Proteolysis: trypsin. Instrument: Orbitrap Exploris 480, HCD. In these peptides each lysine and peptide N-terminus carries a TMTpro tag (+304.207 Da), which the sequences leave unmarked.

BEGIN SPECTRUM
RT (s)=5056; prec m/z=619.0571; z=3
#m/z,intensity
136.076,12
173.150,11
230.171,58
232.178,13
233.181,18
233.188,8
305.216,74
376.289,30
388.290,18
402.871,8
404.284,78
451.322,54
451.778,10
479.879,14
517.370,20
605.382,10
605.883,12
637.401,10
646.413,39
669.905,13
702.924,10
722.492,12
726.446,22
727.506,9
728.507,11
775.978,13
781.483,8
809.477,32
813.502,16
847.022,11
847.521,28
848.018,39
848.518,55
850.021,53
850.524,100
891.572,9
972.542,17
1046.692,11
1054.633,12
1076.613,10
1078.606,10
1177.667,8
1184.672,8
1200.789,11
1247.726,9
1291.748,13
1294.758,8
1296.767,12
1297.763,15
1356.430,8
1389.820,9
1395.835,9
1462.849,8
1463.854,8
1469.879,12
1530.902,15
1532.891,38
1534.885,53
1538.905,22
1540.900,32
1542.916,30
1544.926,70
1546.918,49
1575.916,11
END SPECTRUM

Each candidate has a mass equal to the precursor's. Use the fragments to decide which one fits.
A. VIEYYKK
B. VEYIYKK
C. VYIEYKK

Option A: VIEYYKK. The counts of b and y ions that match are 11 for A, 7 for B and 7 for C.

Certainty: very high, 99%
Peak identities: 136.076: imm(Y) | 305.216: cleaved tag | 376.289: a1 | 404.284: b1 | 451.322: y1 | 517.370: b2 | 605.382: y4(2+) | 605.883: y4(2+) 13C | 646.413: b3 | 669.905: y5(2+) | 702.924: b6(2+) | 726.446: y6(2+) | 781.483: a4 | 809.477: b4 | 972.542: b5 | 1046.692: y3